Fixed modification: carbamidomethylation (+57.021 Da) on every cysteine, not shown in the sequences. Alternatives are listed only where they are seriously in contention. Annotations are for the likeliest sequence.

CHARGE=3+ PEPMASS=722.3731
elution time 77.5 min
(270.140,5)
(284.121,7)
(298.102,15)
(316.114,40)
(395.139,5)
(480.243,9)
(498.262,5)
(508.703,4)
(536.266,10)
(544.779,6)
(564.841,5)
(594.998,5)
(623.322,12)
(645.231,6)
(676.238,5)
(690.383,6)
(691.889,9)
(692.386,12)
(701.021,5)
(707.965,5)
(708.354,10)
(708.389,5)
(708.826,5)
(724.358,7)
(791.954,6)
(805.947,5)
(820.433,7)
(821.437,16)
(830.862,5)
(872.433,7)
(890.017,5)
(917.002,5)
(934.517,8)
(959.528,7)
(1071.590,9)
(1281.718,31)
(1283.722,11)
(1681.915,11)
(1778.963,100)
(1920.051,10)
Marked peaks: 1778.96 = y16, 316.11 = b3, 1281.72 = y11, 821.44 = y7, 298.10 = b3-18, 692.39 = y12^2+ iso1, 1681.92 = y15, 708.35 = y6, 536.27 = y4, 691.89 = y12^2+, 1071.59 = y9, 934.52 = y8, 805.95 = y14^2+, 917.00 = y17-17^2+
ID: EDAAPADLTPIHLLTAPEYK
How sure: 0.99
PTMs: none
Theoretical neutral mass: 2164.1052 Da
Error: -3.6 ppm
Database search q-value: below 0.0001
Protein: Transketolase (LOC113094719, A0A6P6P4Q0)
Residues: 294-313
Measured neutral mass: 2164.097 Da

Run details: The proteins underwent trypsin digestion. The peptides were measured on timsTOF Pro.